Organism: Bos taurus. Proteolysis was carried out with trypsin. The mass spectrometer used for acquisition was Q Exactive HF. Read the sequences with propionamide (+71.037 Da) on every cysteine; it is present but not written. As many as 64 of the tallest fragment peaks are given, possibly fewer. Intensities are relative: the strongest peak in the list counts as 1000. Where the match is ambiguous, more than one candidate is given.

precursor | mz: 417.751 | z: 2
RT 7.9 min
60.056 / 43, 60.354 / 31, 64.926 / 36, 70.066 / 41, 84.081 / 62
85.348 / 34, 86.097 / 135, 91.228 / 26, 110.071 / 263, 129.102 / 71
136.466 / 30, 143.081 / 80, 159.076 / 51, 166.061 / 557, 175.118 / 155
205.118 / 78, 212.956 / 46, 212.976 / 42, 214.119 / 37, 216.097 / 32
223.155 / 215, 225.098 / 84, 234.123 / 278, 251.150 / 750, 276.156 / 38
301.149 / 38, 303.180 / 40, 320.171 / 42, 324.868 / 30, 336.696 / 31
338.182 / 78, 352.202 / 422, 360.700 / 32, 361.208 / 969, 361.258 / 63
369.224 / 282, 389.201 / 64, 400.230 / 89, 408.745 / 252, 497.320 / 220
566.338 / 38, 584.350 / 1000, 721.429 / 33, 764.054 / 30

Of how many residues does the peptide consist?
Residue count: 7.

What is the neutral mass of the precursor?
Evaluating 2 × (m/z − 1.00728) gives 833.487 Da.

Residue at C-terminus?
R (arginine).

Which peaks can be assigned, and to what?
70.066 is imm P, 84.081 is imm K-NH3, 86.097 is imm L/I, 110.071 is imm H, 175.118 is y1, 223.155 is a2, 251.150 is b2, 320.171 is b3-H2O, 338.182 is b3, 369.224 is y3, 408.745 is precursor-H2O++, 497.320 is y4, 566.338 is y5-H2O, 584.350 is y5

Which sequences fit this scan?
HLSKPPR
Confidence in the match: 85%
Alternatives: LHSKPPR 10%
The order of two neighbouring residues is in doubt.

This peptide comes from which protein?
Disco interacting C (DIP2C, A0AAA9SDR2), residues 536 to 542.

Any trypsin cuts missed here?
Zero.